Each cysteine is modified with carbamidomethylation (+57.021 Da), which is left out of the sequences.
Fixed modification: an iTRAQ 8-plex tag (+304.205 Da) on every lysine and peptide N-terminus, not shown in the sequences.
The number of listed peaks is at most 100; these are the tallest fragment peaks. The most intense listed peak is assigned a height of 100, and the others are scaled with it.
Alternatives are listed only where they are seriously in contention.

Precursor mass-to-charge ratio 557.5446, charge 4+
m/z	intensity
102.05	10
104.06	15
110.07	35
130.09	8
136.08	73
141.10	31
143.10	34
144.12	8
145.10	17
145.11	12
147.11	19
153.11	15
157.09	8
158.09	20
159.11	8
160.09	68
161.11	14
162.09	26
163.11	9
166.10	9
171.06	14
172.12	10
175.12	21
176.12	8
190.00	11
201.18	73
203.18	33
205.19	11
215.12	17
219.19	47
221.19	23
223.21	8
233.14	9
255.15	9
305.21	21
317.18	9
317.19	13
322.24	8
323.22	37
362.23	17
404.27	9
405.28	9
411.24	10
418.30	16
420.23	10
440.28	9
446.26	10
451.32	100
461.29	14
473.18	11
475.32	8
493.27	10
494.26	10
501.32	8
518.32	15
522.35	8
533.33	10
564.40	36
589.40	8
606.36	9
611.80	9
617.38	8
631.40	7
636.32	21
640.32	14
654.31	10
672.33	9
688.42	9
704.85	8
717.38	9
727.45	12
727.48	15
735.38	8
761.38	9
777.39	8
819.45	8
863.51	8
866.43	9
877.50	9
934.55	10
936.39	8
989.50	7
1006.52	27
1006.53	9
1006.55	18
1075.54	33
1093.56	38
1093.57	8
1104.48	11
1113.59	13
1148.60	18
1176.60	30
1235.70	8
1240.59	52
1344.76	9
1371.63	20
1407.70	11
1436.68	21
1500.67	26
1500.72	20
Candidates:
1) GMLREDSM[Oxidation]MEYLK: 0.65
2) GMLREDSMM[Oxidation]EYLK: 0.25
Source protein: Radixin (Rdx, P26043) | Protein's organism: Mus musculus
Assignments, taking the likeliest candidate:
imm E 102.05
imm M 104.06
imm Y 136.08
whole tag 305.21
b1 362.23
y1 451.32
b2 493.27
y2 564.40
b3 606.36
b8-18^2 611.80
b6-17 989.50
b6 1006.53
b7-18 1075.54
b7 1093.56
b8-64 1176.60
b8 1240.59
b9 1371.63
b10 1500.67

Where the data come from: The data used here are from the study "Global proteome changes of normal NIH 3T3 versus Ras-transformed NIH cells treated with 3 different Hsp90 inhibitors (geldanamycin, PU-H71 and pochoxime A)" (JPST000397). Species: Mus musculus. Conditions of this sample: material: cultured fibroblast cells; time: 24 h treatment; medium: DMEM with 10% fetal bovine serum; mixed in run: normal NIH-3T3 and Ras-transformed NIH-3T3 cells treated with vehicle (DMSO), geldanamycin, PU-H71 or pochoxime A. The digesting enzyme was trypsin. Mass spectrometer used: TripleTOF 5600.